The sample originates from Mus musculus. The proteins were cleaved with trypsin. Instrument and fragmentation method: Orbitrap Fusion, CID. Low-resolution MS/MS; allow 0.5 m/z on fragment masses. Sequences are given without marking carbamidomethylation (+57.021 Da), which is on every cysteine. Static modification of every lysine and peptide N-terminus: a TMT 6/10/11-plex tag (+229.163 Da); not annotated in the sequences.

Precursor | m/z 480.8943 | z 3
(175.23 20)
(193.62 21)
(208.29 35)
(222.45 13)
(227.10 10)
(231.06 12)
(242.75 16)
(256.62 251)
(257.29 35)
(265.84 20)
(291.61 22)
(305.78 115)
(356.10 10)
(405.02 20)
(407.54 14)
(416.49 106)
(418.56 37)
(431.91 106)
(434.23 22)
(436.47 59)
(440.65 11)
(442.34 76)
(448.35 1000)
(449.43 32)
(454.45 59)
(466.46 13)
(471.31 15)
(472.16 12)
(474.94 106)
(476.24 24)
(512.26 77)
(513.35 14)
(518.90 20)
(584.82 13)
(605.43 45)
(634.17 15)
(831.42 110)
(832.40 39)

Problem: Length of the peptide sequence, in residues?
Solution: It contains 10 residues.

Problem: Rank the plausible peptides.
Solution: RGS[+79.9663]PEEATER - near certain

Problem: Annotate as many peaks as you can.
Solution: {"precursor-H3PO4^3": 448.35, "b3-H3PO4^2": 256.62, "y7": 831.42, "y7^2": 416.49, "b3-H3PO4": 512.26, "y5": 605.43, "y7 M+1": 832.40, "y4": 476.24, "b6-H3PO4^2": 434.23, "b1^2": 193.62, "b7^2": 518.90, "b3-H3PO4 M+1": 513.35}

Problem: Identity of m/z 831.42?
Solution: The identity of the m/z 831.42 peak is y7: the last 7 residues (PEEATER), charge 1+.

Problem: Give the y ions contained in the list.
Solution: y4, y5 and y7.

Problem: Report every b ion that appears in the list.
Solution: b1 and b7.

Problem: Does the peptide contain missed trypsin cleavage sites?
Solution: Uncut after R1; total 1.